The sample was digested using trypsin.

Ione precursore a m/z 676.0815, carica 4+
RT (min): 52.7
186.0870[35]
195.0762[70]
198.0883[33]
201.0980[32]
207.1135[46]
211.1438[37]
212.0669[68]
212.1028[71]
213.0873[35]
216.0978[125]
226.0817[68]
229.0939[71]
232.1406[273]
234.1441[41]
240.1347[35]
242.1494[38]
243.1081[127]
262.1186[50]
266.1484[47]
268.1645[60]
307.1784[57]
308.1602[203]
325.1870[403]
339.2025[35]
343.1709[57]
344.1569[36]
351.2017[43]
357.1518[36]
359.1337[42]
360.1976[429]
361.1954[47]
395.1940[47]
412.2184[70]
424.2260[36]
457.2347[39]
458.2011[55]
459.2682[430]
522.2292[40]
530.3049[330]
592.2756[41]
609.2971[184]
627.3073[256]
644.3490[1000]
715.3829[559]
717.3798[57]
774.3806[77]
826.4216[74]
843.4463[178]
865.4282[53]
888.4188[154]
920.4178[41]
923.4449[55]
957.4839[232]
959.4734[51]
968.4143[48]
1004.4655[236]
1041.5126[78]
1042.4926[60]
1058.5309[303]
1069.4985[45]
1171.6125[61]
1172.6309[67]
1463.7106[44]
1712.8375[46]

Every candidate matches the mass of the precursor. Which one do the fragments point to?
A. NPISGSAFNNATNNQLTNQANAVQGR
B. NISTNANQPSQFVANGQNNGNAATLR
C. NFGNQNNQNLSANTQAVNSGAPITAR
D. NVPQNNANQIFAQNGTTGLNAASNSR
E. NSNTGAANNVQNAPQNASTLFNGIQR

Candidate A: NPISGSAFNNATNNQLTNQANAVQGR.

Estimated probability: 0.99
Fragment annotation:
644.3490 → y6
715.3829 → y7
459.2682 → y4
360.1976 → y3
325.1870 → b3
530.3049 → y5
1058.5309 → y10
232.1406 → y2
627.3073 → b7
957.4839 → y9
308.1602 → b3-NH3
609.2971 → b7-H2O
843.4463 → y8
888.4188 → b9
243.1081 → int. NQ
216.0978 → int. TN
1041.5126 → y10-NH3
774.3806 → b8
826.4216 → y8-NH3
229.0939 → int. NN
212.1028 → b2
412.2184 → b4
195.0762 → b2-NH3
1172.6309 → y11 iso1
1171.6125 → y11
307.1784 → b3-H2O
343.1709 → y3-NH3
458.2011 → int. TNNQ
262.1186 → int. FN
361.1954 → y3 iso1
395.1940 → b4-NH3
457.2347 → int. NQLT
242.1494 → int. QL
211.1438 → int. PI
357.1518 → int. NNQ
344.1569 → int. TNQ
186.0870 → int. NA
198.0883 → int. TN-H2O
201.0980 → int. NN-CO